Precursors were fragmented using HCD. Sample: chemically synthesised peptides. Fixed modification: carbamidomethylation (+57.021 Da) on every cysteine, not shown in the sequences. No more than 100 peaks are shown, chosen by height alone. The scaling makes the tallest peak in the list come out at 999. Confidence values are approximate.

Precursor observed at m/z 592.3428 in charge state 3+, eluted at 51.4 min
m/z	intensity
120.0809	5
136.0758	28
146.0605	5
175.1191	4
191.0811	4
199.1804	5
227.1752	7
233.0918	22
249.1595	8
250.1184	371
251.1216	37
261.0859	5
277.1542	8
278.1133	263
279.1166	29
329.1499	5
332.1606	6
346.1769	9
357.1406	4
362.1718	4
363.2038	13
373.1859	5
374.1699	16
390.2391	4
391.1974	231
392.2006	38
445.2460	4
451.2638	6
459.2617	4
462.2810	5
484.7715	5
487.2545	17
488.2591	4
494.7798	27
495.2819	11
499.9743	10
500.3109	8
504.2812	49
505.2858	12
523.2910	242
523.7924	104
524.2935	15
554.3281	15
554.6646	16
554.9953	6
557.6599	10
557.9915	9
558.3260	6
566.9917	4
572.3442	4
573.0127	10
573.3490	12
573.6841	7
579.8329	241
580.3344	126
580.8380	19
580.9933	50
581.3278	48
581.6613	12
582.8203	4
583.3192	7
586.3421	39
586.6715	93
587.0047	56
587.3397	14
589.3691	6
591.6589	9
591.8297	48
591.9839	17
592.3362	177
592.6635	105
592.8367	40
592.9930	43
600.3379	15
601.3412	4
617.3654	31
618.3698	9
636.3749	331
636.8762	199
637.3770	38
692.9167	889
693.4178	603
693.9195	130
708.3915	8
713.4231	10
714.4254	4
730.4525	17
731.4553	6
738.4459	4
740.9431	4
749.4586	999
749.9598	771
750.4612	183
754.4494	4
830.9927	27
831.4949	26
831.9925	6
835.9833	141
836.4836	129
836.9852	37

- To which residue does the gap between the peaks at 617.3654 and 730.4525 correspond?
  The gap equals 113.0871 and corresponds to leucine or isoleucine (L/I), which has a residue mass of 113.0841.

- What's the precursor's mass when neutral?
  1774.007 Da, from (m/z − 1.00728) × 3.

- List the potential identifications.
  NYILLLGSSLQELRR - 0.99

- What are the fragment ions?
  136.0758 imm(Y) | 175.1191 y1 | 199.1804 internal-IL-CO | 227.1752 internal-IL | 249.1595 internal-YI-CO | 250.1184 a2 | 251.1216 a2 iso1 | 261.0859 b2-NH3 | 277.1542 internal-YI | 278.1133 b2 | 279.1166 b2 iso1 | 363.2038 a3 | 373.1859 b3-H2O | 374.1699 b3-NH3 | 390.2391 internal-YIL | 391.1974 b3 | 392.2006 b3 iso1 | 451.2638 y7^2+ | 462.2810 y12^3+ | 487.2545 b4-NH3 | 488.2591 b4-NH3 iso1 | 494.7798 y8^2+ | 495.2819 y8^2+ iso1 | 499.9743 y13^3+ | 500.3109 y13^3+ iso1 | 504.2812 b4 | 505.2858 b4 iso1 | 523.2910 y9^2+ | 523.7924 y9^2+ iso1 | 524.2935 y9^2+ iso2 | 554.3281 y14^3+ | 554.6646 y14^3+ iso1 | 554.9953 y14^3+ iso2 | 573.3490 y4 | 579.8329 y10^2+ | 580.3344 y10^2+ iso1 | 580.8380 y10^2+ iso2 | 586.3421 p-H2O^3+ | 586.6715 p-NH3^3+ | 587.0047 p-NH3^3+ iso1 | 587.3397 p-NH3^3+ iso2 | 589.3691 a5 | 600.3379 b5-NH3 | 601.3412 b5-NH3 iso1 | 617.3654 b5 | 618.3698 b5 iso1 | 636.3749 y11^2+ | 636.8762 y11^2+ iso1 | 637.3770 y11^2+ iso2 | 692.9167 y12^2+ | 693.4178 y12^2+ iso1 | 693.9195 y12^2+ iso2 | 713.4231 b6-NH3 | 714.4254 b6-NH3 iso1 | 730.4525 b6 | 731.4553 b6 iso1 | 740.9431 y13-NH3^2+ | 749.4586 y13^2+ | 749.9598 y13^2+ iso1 | 750.4612 y13^2+ iso2 | 830.9927 y14^2+ | 831.4949 y14^2+ iso1 | 831.9925 y14^2+ iso2